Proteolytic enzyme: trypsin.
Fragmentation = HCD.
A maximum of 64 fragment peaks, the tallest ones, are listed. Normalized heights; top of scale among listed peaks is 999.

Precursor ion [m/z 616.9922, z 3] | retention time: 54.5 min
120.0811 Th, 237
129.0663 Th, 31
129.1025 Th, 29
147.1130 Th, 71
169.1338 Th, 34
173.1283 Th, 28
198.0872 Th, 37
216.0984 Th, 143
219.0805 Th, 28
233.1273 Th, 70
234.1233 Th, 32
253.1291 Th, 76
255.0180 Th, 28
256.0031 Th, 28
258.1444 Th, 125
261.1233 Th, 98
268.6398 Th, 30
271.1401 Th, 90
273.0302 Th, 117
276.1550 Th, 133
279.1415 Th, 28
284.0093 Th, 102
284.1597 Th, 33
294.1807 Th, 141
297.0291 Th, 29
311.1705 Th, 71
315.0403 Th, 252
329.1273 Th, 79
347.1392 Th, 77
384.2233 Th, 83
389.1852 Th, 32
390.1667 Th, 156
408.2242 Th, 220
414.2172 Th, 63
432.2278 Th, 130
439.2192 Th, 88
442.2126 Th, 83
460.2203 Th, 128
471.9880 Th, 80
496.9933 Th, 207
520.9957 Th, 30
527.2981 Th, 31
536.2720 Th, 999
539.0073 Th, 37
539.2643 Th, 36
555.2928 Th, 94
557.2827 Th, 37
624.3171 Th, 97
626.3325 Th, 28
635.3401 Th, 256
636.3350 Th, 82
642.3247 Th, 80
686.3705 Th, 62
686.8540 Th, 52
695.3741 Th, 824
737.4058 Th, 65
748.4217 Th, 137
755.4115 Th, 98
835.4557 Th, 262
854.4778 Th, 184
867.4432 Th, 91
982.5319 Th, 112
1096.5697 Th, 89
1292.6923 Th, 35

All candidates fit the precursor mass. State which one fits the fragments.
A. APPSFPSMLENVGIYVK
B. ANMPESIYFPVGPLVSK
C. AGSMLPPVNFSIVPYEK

Choice C (AGSMLPPVNFSIVPYEK).

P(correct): 0.99
Fragment annotation: 536.2720 is y4 | 695.3741 is y12++ | 835.4557 is y7 | 635.3401 is y5 | 120.0811 is Imm-F | 408.2242 is int. PPVN | 390.1667 is int. PYE | 216.0984 is b3 | 294.1807 is int. PPV | 748.4217 is y6 | 276.1550 is y2 | 432.2278 is a5 | 460.2203 is b5 | 258.1444 is y2-H2O | 982.5319 is y8 | 261.1233 is int. PY | 555.2928 is int. PPVNF | 867.4432 is b9 | 1096.5697 is y9 | 439.2192 is y3 | 442.2126 is b5-H2O | 642.3247 is int. PPVNFS | 329.1273 is b4-H2O | 347.1392 is b4 | 311.1705 is int. PVN | 147.1130 is y1 | 233.1273 is int. PY-CO | 686.3705 is y12-H2O++ | 686.8540 is y12-NH3++ | 557.2827 is b6 | 198.0872 is b3-H2O | 539.2643 is b6-H2O | 1292.6923 is y11 | 389.1852 is int. GSML | 129.0663 is b2 | 268.6398 is y4++ | 129.1025 is y1-H2O | 219.0805 is int. SM